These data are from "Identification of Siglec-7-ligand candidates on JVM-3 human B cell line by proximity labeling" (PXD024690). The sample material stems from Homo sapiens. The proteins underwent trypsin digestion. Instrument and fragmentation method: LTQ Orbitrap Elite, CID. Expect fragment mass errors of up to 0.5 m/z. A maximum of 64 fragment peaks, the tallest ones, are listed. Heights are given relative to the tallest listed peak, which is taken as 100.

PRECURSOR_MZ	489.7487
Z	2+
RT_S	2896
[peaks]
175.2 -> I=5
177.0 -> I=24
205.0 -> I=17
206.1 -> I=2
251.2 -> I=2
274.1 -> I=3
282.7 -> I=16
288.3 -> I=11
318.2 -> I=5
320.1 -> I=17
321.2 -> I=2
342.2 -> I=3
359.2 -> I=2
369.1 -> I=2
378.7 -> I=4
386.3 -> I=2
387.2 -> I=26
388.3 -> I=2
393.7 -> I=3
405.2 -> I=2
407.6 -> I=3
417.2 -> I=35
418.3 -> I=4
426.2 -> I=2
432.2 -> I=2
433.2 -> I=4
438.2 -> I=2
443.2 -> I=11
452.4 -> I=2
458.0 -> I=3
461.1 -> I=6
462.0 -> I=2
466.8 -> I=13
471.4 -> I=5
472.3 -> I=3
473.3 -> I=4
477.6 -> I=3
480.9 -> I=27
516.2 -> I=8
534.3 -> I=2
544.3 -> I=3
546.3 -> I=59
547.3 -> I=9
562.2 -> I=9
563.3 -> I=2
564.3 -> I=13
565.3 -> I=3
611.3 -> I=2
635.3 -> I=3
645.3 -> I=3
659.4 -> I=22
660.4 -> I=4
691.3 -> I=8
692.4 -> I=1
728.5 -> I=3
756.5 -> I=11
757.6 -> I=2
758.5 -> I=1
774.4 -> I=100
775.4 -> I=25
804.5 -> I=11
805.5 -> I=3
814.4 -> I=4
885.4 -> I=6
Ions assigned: [(175.2, "y1"), (177.0, "a2"), (205.0, "b2"), (288.3, "y2"), (320.1, "b3"), (417.2, "y3"), (418.3, "y3 iso1"), (433.2, "b4"), (480.9, "parent-H2O++"), (534.3, "a5"), (544.3, "b5-H2O"), (546.3, "y4"), (547.3, "y4 iso1"), (562.2, "b5"), (563.3, "b5 iso1"), (659.4, "y5"), (660.4, "y5 iso1"), (691.3, "b6"), (692.4, "b6 iso1"), (774.4, "y6"), (775.4, "y6 iso1"), (804.5, "b7"), (805.5, "b7 iso1")]
Sequences that fit:
1. GFS(fo)LEELR (0.90)
PTMs: formylation on S3 | Calculated monoisotopic mass: 977.4818 Da | Explained intensity: 68% | Bond coverage: 6 of 7 | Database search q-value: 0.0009 | Protein: Large ribosomal subunit protein eL13 (RPL13, P26373) | Observed mass: 977.483 Da